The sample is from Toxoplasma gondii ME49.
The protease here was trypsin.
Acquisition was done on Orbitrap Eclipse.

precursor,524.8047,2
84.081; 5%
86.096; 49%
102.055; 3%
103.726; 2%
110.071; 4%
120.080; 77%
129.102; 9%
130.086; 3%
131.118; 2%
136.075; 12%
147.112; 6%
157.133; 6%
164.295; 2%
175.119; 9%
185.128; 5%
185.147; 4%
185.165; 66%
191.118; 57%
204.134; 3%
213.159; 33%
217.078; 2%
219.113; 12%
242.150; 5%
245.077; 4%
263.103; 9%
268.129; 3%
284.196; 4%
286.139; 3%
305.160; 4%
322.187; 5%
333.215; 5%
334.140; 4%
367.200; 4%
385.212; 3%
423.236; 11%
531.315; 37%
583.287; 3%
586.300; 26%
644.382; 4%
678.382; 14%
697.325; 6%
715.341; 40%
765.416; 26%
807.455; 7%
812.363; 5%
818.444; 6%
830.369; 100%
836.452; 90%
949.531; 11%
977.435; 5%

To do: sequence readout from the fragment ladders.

The precursor is at m/z 524.8047, its charge is 2+, and its neutral mass is 1047.595 Da.

Starting from water plus a proton (19.018), the y series reads from the C-terminus:
y1 147.112: +128.094 = K
y3 333.215: +186.103 = tentatively S + V, order unknown
y5 531.315: +198.100 = tentatively P + T, order unknown
y6 678.382: +147.067 = F
y7 765.416: +87.034 = S
y8 836.452: +71.036 = A
y9 949.531: +113.079 = L/I
Subtract the last y ion from the whole peptide (MH+): 99.07 = V

For the b series, read from the N-terminus and start from a proton (1.007):
b2 213.159: +212.152 = tentatively L/I + V, order unknown
b3 284.196: +71.037 = A

Combined: VLASF(198.100 Da)(186.103 Da)K. These steps give only the mass of each gap. L = Leu or Ile.

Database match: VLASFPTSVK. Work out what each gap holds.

198.100 Da is PT, whose residues add up to 198.100.
186.103 Da is SV, whose residues add up to 186.100.
The peptide's calculated mass is 1047.596 Da.

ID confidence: firm, 99%
What each peak is: 836.45 is y8, 120.08 is imm. F, 185.17 is a2, 86.10 is imm. L/I, 531.32 is y5, 213.16 is b2, 765.42 is y7, 678.38 is y6, 949.53 is y9, 129.10 is y1-H2O, 147.11 is y1, 157.13 is int. LA-CO, 818.44 is y8-H2O, 333.22 is y3, 84.08 is imm. K-NH3, 185.13 is int. LA, 284.20 is b3, 130.09 is y1-NH3, 385.21 is int. PTSV, 268.13 is int. PTS-H2O, 286.14 is int. PTS
Likely also present: AFDEYTFR/2 at m/z 524.74, with 175.12 is y1, 219.11 is b2, 322.19 is y2, 334.14 is b3, 423.24 is y3, 586.30 is y4, 715.34 is y5, 830.37 is y6, 977.44 is y7